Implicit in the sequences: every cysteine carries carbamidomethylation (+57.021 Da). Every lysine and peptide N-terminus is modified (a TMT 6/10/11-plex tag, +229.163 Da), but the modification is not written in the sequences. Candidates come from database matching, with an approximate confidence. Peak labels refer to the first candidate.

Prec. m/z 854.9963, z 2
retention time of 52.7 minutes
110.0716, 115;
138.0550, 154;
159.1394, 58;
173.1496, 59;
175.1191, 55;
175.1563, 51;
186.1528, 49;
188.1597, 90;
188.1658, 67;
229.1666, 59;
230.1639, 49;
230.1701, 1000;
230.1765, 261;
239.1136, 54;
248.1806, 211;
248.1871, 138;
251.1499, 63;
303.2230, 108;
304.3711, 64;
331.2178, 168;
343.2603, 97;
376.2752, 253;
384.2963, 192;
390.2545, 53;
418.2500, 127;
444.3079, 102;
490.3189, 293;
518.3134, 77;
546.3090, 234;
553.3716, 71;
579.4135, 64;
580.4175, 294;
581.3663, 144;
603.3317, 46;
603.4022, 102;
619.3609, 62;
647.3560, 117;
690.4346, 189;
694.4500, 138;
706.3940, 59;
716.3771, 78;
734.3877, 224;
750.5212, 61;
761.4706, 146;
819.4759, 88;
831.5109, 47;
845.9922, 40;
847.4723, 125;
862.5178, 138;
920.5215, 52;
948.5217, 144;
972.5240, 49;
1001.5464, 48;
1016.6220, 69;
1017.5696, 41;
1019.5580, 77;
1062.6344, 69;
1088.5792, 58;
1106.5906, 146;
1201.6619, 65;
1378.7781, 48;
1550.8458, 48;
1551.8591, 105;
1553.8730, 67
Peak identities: tag ion = 230.1701 | a1 = 303.2230 | b1 = 331.2178 | y1 = 376.2752 | a2 = 390.2545 | b2 = 418.2500 | y2 = 490.3189 | a3 = 518.3134 | b3 = 546.3090 | y3 = 603.4022 | a4 = 619.3609 | b4 = 647.3560 | y4 = 690.4346 | a5 = 706.3940 | b5-H2O = 716.3771 | b5 = 734.3877 | y5 = 761.4706 | a6 = 819.4759 | parent-H2O^2 = 845.9922 | b6 = 847.4723 | y6 = 862.5178 | a7 = 920.5215 | b7 = 948.5217 | b8-H2O = 1001.5464 | b8 = 1019.5580 | y8 = 1062.6344 | b9-H2O = 1088.5792 | b9 = 1106.5906 | b10-H2O = 1201.6619 | y11 = 1378.7781
Likeliest peptide: TSQTSLTASINK (almost certain)
Modified residues: only the fixed ones
Chemical formula: C67[13C]8H131N17[15N]2O25
Theoretical neutral mass: 1707.9773 Da
Precursor mass error: +0.5 ppm
Intensity explained: 58%
Backbone bonds with an ion: 11 of 11
Protein's organism: Homo sapiens
Stretches of unproven order: none

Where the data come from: The material is from Homo sapiens. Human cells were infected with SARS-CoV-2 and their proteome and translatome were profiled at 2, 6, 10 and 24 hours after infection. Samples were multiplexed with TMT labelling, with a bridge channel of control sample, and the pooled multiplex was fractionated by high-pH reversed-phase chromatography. The peptides come from proteins digested with trypsin. These are HCD spectra acquired on Q Exactive HF.